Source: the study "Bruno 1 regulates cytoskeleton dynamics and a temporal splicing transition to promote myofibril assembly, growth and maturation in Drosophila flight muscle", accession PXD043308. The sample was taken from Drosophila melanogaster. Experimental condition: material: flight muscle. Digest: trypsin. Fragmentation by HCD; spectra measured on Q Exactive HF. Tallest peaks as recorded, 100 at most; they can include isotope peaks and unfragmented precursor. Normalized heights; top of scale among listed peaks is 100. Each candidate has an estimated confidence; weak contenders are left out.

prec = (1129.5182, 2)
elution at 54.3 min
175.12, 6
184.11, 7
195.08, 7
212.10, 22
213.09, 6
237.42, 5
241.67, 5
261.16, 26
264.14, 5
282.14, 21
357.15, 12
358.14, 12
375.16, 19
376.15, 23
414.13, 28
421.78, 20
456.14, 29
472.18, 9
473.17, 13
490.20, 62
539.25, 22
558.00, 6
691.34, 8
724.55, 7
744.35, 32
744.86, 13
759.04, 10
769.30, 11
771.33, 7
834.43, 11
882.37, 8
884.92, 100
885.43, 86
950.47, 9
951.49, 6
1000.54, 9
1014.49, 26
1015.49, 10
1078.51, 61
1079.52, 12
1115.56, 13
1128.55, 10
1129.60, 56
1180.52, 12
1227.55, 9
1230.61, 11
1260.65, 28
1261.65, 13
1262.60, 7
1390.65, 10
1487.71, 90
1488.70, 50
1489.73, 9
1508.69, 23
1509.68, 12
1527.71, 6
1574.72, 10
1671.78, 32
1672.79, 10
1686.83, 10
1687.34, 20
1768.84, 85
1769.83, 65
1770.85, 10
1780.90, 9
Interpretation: NPYDPPSPPSQPVIDDYDNK, 99%
Elemental formula: C100H144N24O36 | Precursor mass error: +1.9 ppm | Bonds covered: 12 of 19 | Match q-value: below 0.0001
Matched peaks: 884.92 y16++ | 1487.71 y13 | 885.43 y16++ 13C | 1768.84 y16 | 1769.83 y16 13C | 490.20 b4 | 1078.51 y9 | 1488.70 y13 13C | 744.35 y13++ | 1671.78 y15 | 261.16 y2 | 376.15 internal PYD | 212.10 b2 | 539.25 y4 | 282.14 internal PPS | 375.16 b3 | 473.17 b4-NH3 | 744.86 y13++ 13C | 358.14 b3-NH3 | 1079.52 y9 13C | 1180.52 b11 | 357.15 b3-H2O | 769.30 y6 | 1672.79 y15 13C | 1574.72 y14 | 1390.65 y12 | 472.18 b4-H2O | 1489.73 b14 | 882.37 y7 | 771.33 b7 | 184.11 a2 | 195.08 b2-NH3 | 213.09 internal DP | 264.14 internal PPS-H2O